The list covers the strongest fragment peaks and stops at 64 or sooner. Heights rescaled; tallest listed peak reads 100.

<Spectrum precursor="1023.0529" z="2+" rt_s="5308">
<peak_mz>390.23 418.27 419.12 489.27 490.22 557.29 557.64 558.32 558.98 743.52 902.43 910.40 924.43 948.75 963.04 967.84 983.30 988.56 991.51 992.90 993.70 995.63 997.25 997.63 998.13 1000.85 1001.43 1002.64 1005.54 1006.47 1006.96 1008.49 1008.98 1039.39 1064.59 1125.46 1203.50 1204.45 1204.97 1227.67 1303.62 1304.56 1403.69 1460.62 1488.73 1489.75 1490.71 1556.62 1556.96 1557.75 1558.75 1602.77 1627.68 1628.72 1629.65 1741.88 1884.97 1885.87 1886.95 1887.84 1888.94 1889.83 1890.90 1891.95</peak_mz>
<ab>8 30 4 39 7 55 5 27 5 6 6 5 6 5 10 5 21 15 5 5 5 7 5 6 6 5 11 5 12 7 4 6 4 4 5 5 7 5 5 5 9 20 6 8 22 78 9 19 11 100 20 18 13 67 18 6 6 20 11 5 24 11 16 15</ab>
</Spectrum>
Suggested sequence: [TMTpro]-IAPGVTYGYFDIPTAR [50%]
Peak assignments: y5 = 557.29, y9 = 1039.39, y11 = 1303.62, y14 = 1556.62, y15 = 1627.68, b1 = 418.27, b2 = 489.27, b11 = 1488.73, b7-H2O = 988.56, a1 = 390.23, b1+i = 419.12, b2+i = 490.22

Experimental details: Sample species: Streptomyces formicae. Recorded for this sample: material: whole-cell biomass; medium: SFM agar; time: 5 days growth. The protein sample was treated with trypsin for digestion. Which instrument and fragmentation? Orbitrap Eclipse and CID. The fragment scans are low resolution (about ±0.5 m/z).